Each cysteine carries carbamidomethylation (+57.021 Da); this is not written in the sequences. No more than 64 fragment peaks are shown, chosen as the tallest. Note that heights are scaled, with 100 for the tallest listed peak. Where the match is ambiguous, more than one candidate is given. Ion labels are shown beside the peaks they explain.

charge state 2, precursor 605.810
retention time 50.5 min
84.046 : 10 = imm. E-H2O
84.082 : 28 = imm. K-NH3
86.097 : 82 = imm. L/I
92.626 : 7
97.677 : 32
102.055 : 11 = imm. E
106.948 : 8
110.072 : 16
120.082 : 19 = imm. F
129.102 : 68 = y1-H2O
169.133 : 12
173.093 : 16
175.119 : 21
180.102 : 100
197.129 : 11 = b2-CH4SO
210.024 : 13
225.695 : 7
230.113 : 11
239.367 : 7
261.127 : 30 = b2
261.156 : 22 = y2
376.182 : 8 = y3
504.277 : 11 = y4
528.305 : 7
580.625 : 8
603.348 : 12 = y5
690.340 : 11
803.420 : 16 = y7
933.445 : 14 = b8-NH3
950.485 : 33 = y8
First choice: IM[Oxidation]FAEVKDNK
ID confidence: 99%
Alternative assignments: -
Chemical formula: C53H87N13O17S | Calculated monoisotopic mass: 1209.6064 Da | Explained intensity: 57%

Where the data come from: Species in the dataset: Leishmania tarentolae and Trypanosoma cruzi cruzi. Cleavage enzyme: trypsin. Spectra were recorded on Q Exactive using HCD fragmentation.